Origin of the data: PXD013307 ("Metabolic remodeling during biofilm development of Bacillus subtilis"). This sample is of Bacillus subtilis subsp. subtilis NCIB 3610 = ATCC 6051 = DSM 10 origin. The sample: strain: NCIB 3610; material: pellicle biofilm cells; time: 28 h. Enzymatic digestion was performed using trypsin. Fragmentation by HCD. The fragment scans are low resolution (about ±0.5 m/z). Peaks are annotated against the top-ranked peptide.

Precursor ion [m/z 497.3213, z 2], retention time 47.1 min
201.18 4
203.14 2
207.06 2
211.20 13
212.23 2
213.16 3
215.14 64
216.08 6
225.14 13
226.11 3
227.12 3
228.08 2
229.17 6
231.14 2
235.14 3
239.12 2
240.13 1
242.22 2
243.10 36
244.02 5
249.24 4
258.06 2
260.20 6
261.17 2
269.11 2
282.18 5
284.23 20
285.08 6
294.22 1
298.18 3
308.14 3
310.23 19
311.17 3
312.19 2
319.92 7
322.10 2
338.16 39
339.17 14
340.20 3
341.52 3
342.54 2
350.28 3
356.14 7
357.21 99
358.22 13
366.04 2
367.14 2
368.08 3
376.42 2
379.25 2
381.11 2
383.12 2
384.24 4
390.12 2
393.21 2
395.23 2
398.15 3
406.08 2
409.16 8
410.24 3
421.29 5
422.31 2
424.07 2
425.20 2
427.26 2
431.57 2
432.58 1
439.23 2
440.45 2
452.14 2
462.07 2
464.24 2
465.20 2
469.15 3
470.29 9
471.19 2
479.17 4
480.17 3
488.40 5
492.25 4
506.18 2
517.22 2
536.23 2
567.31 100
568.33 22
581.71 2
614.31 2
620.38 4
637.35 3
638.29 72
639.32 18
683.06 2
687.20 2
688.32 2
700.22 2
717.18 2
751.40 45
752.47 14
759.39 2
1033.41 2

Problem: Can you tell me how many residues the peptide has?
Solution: 9 residues long.

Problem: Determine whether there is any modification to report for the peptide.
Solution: Nope.

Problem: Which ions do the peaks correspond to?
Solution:
- y2 +LK, 260.20
- y3 +P, 357.21
- y4 +L, 470.29
- y5 +P, 567.31
- y5++, 284.23
- y6 +A, 638.29
- y7 +I, 751.40
- b2 +EL, 243.10
- b3 +I, 356.14
- b4 +A, 427.26
- b6 +PL, 637.35
- b2-H2O, 225.14
- b3-H2O, 338.16
- b4-H2O, 409.16
- a2, 215.14
- y3 isotope, 358.22
- b4-H2O isotope, 410.24
- y4 isotope, 471.19
- y5 isotope, 568.33
- y6 isotope, 639.32
- y7 isotope, 752.47

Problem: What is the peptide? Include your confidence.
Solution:
  ELIAPLPLK - confident

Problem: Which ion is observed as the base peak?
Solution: Identity of m/z 567.31: y5 - the last 5 residues (PLPLK), charge 1+.

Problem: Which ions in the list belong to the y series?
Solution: y2, y3, y4, y5, y6 and y7.

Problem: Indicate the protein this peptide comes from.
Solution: Alanine racemase 1 (alr1, P10725), residues 188 to 196.